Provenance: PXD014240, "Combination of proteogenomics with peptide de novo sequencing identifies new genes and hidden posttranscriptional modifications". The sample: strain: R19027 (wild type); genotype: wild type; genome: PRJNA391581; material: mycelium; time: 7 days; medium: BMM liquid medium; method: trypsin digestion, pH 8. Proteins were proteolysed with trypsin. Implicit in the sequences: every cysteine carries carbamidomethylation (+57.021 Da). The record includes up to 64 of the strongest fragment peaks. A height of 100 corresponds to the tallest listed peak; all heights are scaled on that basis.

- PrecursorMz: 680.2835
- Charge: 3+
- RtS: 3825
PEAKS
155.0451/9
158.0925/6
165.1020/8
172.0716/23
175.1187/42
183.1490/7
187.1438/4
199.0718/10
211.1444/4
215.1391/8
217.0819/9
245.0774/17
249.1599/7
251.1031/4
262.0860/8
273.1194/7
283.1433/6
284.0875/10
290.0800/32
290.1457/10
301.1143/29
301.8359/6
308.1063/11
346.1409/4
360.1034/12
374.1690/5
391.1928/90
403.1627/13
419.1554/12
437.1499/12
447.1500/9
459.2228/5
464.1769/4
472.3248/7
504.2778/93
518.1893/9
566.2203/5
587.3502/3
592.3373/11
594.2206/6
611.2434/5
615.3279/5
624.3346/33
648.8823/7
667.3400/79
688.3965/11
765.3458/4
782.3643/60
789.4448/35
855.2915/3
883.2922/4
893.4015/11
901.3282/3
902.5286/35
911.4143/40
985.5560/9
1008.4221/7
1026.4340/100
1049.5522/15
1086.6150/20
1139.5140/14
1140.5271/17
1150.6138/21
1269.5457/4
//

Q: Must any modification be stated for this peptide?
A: No, none to report.

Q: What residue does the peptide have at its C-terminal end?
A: R (arginine).

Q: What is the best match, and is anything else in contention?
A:
1) GNEYFCEIDEDYITDR (confidence 0.99)

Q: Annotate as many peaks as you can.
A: 175.1187 = y1, 290.1457 = y2, 391.1928 = y3, 504.2778 = y4, 667.3400 = y5, 782.3643 = y6, 911.4143 = y7, 1026.4340 = y8, 1139.5140 = y9, 172.0716 = b2, 301.1143 = b3, 464.1769 = b4, 611.2434 = b5, 158.0925 = y1-NH3, 374.1690 = y3-NH3, 765.3458 = y6-NH3, 893.4015 = y7-H2O, 1008.4221 = y8-H2O, 155.0451 = b2-NH3, 284.0875 = b3-NH3, 447.1500 = b4-NH3, 594.2206 = b5-NH3, 883.2922 = b7-NH3, 273.1194 = a3, 187.1438 = internal-IT-CO, 199.0718 = internal-TD-H2O, 215.1391 = internal-IT, 217.0819 = internal-TD, 245.0774 = internal-DE, 262.0860 = internal-CE-CO, 290.0800 = internal-CE, 308.1063 = internal-FC, 360.1034 = internal-DED, 403.1627 = internal-CEI, 437.1499 = internal-FCE, 518.1893 = internal-CEID, 1140.5271 = y9 isotope
Probable co-eluting peptide: LPTM[+15.9949]LTTDLALR, 2+, precursor 680.88. Ions: 211.1444 = b2, 459.2228 = b4, 472.3248 = y4, 587.3502 = y5, 688.3965 = y6, 789.4448 = y7, 902.5286 = y8, 1150.6138 = y10